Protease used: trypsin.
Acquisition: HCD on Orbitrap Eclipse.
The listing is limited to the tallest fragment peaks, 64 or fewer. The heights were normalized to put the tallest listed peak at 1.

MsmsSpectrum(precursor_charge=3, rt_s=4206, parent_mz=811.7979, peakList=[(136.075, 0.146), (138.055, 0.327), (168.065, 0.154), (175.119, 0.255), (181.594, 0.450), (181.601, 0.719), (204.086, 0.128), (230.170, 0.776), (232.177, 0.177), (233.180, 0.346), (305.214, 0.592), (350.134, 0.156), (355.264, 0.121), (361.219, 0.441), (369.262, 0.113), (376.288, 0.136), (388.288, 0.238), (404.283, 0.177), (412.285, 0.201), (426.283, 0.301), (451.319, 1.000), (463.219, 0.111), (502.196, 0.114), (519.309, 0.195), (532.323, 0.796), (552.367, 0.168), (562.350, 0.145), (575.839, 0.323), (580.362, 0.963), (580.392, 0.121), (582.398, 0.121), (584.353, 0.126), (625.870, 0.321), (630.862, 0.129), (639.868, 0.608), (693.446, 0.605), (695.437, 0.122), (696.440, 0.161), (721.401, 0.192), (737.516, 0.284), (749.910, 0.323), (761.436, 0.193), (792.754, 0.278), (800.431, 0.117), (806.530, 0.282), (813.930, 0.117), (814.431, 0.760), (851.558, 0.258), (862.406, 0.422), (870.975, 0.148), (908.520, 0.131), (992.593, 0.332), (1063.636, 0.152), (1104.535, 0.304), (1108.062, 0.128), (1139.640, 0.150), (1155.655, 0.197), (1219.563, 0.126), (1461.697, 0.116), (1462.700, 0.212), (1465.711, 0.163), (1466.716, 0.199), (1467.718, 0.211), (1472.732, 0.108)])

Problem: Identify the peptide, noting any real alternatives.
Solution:
  (tmtpro)-K(tmtpro)NPDSQYGELIEK(tmtpro) | secure

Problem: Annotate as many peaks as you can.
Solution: 451.319 -> y(1), 580.362 -> y(2), 693.446 -> y(3), 806.530 -> y(4), 992.593 -> y(6), 1155.655 -> y(7), 737.516 -> b(1), 369.262 -> b(1) 2+, 851.558 -> b(2), 426.283 -> b(2) 2+, 1063.636 -> b(4), 532.323 -> b(4) 2+, 575.839 -> b(5) 2+, 639.868 -> b(6) 2+, 721.401 -> b(7) 2+, 749.910 -> b(8) 2+, 814.431 -> b(9) 2+, 870.975 -> b(10) 2+, 562.350 -> y(2)-H2O, 630.862 -> b(6)-H2O 2+, 350.134 -> internal YGE, 463.219 -> internal YGEL, 136.075 -> immonium Y, 305.214 -> intact tag

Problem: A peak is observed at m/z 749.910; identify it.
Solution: Peak at m/z 749.910, assigned b(8) 2+: the first 8 residues (KNPDSQYG), charge 2+.

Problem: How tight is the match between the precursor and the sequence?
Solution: Since the calculated m/z is 811.7984, the error works out to -0.6 ppm.